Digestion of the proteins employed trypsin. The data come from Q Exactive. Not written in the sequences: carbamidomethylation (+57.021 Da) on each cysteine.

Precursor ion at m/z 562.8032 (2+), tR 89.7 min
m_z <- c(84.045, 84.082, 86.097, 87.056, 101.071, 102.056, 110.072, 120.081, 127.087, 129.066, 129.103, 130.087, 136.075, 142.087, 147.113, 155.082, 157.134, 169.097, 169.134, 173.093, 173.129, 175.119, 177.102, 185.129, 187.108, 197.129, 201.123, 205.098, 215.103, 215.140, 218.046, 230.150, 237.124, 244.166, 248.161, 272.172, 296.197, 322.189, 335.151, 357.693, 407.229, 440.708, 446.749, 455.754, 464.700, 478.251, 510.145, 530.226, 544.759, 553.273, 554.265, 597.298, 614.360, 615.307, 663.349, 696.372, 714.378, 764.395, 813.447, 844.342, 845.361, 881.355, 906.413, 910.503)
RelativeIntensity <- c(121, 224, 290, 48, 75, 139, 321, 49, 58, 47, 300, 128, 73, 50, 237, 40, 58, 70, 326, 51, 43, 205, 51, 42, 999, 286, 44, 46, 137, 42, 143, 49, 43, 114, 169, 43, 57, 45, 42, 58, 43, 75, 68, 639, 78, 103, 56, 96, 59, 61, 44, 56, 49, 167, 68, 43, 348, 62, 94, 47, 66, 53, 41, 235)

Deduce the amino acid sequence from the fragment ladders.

Precursor neutral mass is 1123.592 Da (m/z 562.8032, charge state 2+).

Take water plus a proton (19.018) as the start and read the y series from the C-terminus:
y1 147.113: +128.095 = K
y2 248.161: +101.048 = T
y4 478.251: +230.090 = a gap (could be E + T, or M + V, in either order)
y5 615.307: +137.056 = H
y6 714.378: +99.071 = V
y7 813.447: +99.069 = V
y8 910.503: +97.056 = P
Intact peptide (MH+) less the final y ion: 214.10 = a gap (could be D + V, in either order)

Combined: [214.10]PVVH[230.090]TK. These steps give only the mass of each gap.

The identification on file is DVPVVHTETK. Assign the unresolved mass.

214.10: DV, 214.095 by calculation
230.090: TE, 230.090 by calculation
Its calculated mass is 1123.587 Da, and the precursor gives 1123.592.

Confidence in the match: 0.99
Fragment assignments: a2 (187.108); y8^2 (455.754); y6 (714.378); VP-CO internal (169.134); imm H (110.072); y1-H2O (129.103); VP internal (197.129); y1 (147.113); y8 (910.503); imm K-NH3 (84.082); y2 (248.161); y5 (615.307); imm E (102.056); b2 (215.103); y1-NH3 (130.087); imm E-H2O (84.045); y4 (478.251); y7 (813.447); y8-H2O^2 (446.749); PVVHTE internal (663.349); y6^2 (357.693); VPV internal (296.197); y5-H2O (597.298); y2-H2O (230.150); y7^2 (407.229); y6-H2O (696.372)